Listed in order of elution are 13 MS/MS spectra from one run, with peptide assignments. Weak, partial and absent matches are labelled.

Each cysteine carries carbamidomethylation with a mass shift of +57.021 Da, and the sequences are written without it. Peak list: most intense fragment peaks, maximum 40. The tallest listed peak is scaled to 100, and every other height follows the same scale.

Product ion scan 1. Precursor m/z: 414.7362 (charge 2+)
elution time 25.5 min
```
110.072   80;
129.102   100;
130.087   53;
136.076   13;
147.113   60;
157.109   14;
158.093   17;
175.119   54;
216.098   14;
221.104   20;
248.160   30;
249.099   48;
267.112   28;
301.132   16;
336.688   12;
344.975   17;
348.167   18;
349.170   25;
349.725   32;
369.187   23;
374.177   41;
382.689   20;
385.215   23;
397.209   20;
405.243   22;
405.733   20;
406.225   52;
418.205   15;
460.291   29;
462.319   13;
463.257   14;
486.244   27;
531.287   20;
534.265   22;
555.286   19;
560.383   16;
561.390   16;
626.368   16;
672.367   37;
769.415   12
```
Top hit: RPDVSVR
Conf.: 0.98
Other candidates: nothing close
Marked peaks: 157.109: y1-H2O+; 158.093: y1-NH3+; 175.119: y1+; 336.688: y6++; 369.187: b3+; 405.733: precursor-H2O++; 406.225: precursor-NH3++; 460.291: y4+; 555.286: b5+; 672.367: y6+

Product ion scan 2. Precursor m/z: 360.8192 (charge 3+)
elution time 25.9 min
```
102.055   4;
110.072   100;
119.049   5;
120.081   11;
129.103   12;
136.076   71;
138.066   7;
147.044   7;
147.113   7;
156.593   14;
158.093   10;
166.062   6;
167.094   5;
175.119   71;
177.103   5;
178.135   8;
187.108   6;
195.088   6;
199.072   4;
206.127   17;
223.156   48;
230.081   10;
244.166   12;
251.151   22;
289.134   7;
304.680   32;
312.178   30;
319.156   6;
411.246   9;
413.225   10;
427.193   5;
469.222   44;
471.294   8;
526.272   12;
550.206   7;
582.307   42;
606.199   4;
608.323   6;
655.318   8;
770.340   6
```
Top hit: YM(ox)DEDVHR
Conf.: 0.99
Other candidates: nothing close
Marked peaks: 102.055: imm. E; 110.072: imm. H; 136.076: imm. Y; 156.593: y2++; 158.093: y1-NH3+; 175.119: y1+; 206.127: y3++; 312.178: y2+; 319.156: y5-H2O++; 411.246: y3+; 526.272: y4+; 655.318: y5+; 770.340: y6+

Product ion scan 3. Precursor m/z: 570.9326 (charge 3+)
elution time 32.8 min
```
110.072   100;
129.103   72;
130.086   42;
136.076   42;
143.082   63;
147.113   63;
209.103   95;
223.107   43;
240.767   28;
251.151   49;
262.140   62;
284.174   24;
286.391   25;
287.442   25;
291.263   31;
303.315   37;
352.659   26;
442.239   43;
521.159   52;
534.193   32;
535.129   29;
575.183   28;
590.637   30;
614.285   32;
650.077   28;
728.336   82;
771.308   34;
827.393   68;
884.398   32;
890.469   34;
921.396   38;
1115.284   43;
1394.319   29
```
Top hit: AHVSDCTIVNGDHGTK
Conf.: 0.90
Other candidates: nothing close
Marked peaks: 110.072: imm. H; 129.103: y1-H2O+; 130.086: y1-NH3+; 147.113: y1+; 209.103: b2+; 442.239: y4+; 614.285: y6+; 728.336: y7+; 771.308: b7+; 827.393: y8+; 884.398: b8+

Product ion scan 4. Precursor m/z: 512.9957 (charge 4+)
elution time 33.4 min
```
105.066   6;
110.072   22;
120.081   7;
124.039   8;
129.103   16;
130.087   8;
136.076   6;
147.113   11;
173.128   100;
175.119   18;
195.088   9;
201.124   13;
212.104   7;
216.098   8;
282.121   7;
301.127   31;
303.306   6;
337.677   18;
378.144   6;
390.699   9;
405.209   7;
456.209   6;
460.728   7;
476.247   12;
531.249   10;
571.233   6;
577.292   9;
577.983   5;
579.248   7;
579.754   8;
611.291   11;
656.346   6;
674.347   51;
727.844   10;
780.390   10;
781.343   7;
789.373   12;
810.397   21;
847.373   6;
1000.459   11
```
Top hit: SIQEHPDKNPNDPTATER
Conf.: 0.99
Other candidates: nothing close
Marked peaks: 110.072: imm. H; 173.128: a2+; 175.119: y1+; 201.124: b2+; 212.104: internal NP; 337.677: y6++; 405.209: y3+; 476.247: y4+; 531.249: y14+++; 577.292: y5+; 674.347: y6+; 727.844: y13++; 789.373: y7+

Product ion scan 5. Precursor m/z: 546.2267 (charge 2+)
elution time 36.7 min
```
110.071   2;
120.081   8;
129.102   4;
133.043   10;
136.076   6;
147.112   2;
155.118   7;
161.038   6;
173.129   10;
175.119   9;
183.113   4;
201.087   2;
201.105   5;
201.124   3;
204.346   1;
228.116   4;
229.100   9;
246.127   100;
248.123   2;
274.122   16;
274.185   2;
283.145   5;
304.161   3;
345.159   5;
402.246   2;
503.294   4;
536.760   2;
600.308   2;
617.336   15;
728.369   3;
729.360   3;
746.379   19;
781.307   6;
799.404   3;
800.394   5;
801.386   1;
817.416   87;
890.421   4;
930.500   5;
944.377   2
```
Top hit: FYGDNCTSK
Conf.: 0.90
Other candidates: nothing close
Marked peaks: 120.081: imm. F; 129.102: y1-H2O+; 133.043: imm. C(cam); 136.076: imm. Y; 147.112: y1+; 283.145: a2+; 781.307: y7+; 944.377: y8+
Likely also present: CIAENTQVR, 2+, precursor 545.77. Ions: 175.119: y1+; 274.122: b2+; 274.185: y2+; 345.159: b3+; 402.246: y3+; 503.294: y4+; 617.336: y5+; 746.379: y6+; 817.416: y7+; 930.500: y8+

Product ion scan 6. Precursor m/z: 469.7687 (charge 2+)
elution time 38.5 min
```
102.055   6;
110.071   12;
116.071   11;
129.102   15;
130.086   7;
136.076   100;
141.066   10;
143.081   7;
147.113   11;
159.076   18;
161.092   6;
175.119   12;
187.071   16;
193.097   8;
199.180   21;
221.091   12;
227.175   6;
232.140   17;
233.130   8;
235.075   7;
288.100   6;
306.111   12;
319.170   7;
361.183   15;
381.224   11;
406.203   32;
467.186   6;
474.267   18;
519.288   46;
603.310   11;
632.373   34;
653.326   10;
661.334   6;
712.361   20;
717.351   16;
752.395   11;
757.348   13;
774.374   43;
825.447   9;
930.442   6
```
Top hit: LLEEAHVK
Conf.: 0.90
Other candidates: nothing close
Marked peaks: 102.055: imm. E; 110.071: imm. H; 129.102: y1-H2O+; 130.086: y1-NH3+; 147.113: y1+; 199.180: a2+; 227.175: b2+; 712.361: y6+; 825.447: y7+
Likely also present: YGNELEGR, 2+, precursor 469.22. Ions: 175.119: y1+; 221.091: b2+; 232.140: y2+; 361.183: y3+; 474.267: y4+; 603.310: y5+; 717.351: y6+; 774.374: y7+

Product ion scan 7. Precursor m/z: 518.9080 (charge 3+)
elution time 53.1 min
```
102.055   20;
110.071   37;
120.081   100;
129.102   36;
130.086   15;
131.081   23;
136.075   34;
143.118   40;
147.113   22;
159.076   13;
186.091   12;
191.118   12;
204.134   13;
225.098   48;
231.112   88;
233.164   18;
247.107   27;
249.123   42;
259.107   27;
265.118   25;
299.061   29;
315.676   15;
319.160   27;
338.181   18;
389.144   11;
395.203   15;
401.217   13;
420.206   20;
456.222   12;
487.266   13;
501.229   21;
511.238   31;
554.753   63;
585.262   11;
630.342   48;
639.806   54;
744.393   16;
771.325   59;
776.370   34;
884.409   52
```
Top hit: EFGISHLGEEHGDK
Conf.: 0.99
Other candidates: nothing close
Marked peaks: 102.055: a1+; 110.071: imm. H; 120.081: imm. F; 129.102: y1-H2O+; 130.086: y1-NH3+; 147.113: y1+; 225.098: internal SH; 249.123: a2+; 259.107: b2-H2O+; 319.160: y3+; 338.181: internal ISH; 395.203: internal GISH; 456.222: y4+; 511.238: y9++; 554.753: y10++; 585.262: y5+; 639.806: y12++; 771.325: y7+; 884.409: y8+

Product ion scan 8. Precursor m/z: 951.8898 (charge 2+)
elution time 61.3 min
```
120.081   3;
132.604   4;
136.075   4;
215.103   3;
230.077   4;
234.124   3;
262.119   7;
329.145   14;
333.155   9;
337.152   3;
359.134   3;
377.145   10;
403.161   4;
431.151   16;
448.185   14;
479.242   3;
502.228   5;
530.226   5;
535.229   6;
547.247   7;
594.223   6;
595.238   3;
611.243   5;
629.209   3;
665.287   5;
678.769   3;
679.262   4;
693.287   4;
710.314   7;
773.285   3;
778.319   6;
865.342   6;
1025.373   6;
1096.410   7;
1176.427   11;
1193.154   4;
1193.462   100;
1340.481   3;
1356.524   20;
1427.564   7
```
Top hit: VDNFAYPACSNENCNK
Conf.: 0.99
Other candidates: nothing close
Marked peaks: 120.081: imm. F; 136.075: imm. Y; 215.103: b2+; 230.077: internal DN; 234.124: internal NF-CO; 262.119: internal NF; 329.145: b3+; 333.155: internal NFA; 377.145: internal DNF; 448.185: internal DNFA; 530.226: b5-NH3+; 535.229: y4+; 547.247: b5+; 678.769: y11++; 693.287: b6-NH3+; 710.314: b6+; 778.319: y6+; 865.342: y7+; 1025.373: y8+; 1096.410: y9+; 1176.427: y10-NH3+; 1193.462: y10+; 1356.524: y11+; 1427.564: y12+

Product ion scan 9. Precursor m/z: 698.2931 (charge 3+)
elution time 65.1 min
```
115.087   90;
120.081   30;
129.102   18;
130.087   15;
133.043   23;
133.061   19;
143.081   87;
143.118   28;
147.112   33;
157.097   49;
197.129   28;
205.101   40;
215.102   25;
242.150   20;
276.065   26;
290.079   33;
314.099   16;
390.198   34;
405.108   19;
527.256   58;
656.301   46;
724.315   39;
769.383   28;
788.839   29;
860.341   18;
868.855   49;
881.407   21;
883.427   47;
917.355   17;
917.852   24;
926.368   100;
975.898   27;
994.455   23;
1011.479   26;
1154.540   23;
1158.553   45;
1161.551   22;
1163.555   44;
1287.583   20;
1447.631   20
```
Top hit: AAVDCECEFQNLEHNEK
Conf.: 0.99
Other candidates: nothing close
Marked peaks: 115.087: a2+; 120.081: imm. F; 129.102: y1-H2O+; 130.087: y1-NH3+; 133.043: imm. C(cam); 143.081: b2+; 147.112: y1+; 215.102: internal VD; 242.150: b3+; 276.065: internal DC; 290.079: internal CE; 390.198: y3+; 405.108: internal DCE; 527.256: y4+; 656.301: y5+; 724.315: y11++; 769.383: y6+; 788.839: y12++; 860.341: y13-NH3++; 868.855: y13++; 883.427: y7+; 917.355: y14-H2O++; 917.852: y14-NH3++; 926.368: y14++; 975.898: y15++; 994.455: y8-NH3+; 1011.479: y8+; 1158.553: y9+; 1287.583: y10+; 1447.631: y11+

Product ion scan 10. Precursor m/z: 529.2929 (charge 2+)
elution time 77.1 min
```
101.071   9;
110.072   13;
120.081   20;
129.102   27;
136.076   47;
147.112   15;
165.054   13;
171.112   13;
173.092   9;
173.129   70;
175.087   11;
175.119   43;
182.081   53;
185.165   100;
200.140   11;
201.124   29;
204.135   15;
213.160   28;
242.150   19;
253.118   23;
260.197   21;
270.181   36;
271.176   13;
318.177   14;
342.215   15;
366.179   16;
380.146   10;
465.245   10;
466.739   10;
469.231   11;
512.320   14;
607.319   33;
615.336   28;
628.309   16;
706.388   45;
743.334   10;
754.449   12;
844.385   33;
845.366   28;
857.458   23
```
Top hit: TVELPELEK
Conf.: 0.90
Other candidates: nothing close
Marked peaks: 129.102: y1-H2O+; 147.112: y1+; 173.129: a2+; 201.124: b2+; 615.336: y5+; 857.458: y7+

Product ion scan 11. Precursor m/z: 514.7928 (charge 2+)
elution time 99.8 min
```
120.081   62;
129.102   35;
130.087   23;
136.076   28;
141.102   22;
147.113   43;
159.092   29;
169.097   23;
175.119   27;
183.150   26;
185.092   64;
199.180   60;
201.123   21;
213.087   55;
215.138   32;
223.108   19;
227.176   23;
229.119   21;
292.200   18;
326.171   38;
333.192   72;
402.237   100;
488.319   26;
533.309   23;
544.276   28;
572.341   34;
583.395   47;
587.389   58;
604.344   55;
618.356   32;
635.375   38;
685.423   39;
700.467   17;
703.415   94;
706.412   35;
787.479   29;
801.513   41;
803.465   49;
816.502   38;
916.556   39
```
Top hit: DPIVASIWK
Conf.: 0.99
Other candidates: nothing close
Marked peaks: 129.102: y1-H2O+; 130.087: y1-NH3+; 147.113: y1+; 159.092: imm. W; 185.092: a2+; 213.087: b2+; 326.171: b3+; 333.192: y2+; 533.309: y4+; 604.344: y5+; 703.415: y6+; 816.502: y7+
Likely also present: LLPAVEFIK, 2+, precursor 515.32. Ions: 227.176: b2+; 635.375: y5+; 706.412: y6+; 803.465: y7+; 916.556: y8+

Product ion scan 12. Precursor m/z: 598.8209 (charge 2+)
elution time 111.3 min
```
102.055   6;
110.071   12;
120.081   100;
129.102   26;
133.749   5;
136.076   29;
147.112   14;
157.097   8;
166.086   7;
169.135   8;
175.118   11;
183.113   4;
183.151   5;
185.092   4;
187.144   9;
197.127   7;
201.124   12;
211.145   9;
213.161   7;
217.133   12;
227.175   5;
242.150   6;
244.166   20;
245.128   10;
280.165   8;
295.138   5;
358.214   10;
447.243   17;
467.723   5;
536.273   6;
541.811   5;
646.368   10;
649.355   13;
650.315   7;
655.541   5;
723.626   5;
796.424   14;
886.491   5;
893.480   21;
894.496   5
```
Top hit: GVFPFLYEPK
Conf.: 0.99
Other candidates: nothing close
Marked peaks: 102.055: imm. E; 120.081: imm. F; 129.102: a2+; 136.076: imm. Y; 147.112: y1+; 157.097: b2+; 217.133: internal FP-CO; 244.166: y2+; 245.128: internal FP; 358.214: internal PFL; 447.243: y7++; 536.273: y4+; 649.355: y5+; 650.315: internal PFLYE; 796.424: y6+; 893.480: y7+

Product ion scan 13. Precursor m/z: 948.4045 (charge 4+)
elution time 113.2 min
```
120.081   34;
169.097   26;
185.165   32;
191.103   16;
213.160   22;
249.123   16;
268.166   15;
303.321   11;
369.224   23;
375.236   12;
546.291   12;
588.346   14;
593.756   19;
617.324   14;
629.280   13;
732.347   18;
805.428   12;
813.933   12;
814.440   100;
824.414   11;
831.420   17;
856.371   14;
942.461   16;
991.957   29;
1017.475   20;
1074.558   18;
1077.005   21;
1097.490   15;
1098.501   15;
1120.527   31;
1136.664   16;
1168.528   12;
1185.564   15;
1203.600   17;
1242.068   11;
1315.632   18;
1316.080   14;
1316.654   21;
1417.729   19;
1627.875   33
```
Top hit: SPEDIQADMQAAAEGSVNAAAEEDDEEGEVDAGDLNK
Conf.: 0.60
Other candidates: something unlisted 0.40
Marked peaks: 546.291: y5+; 617.324: y6+; 629.280: y12-H2O++; 732.347: y7+; 831.420: y8+; 856.371: b8+; 942.461: y9-H2O+; 1017.475: y10+

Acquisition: Protease used: trypsin. Tandem mass spectra were obtained by HCD.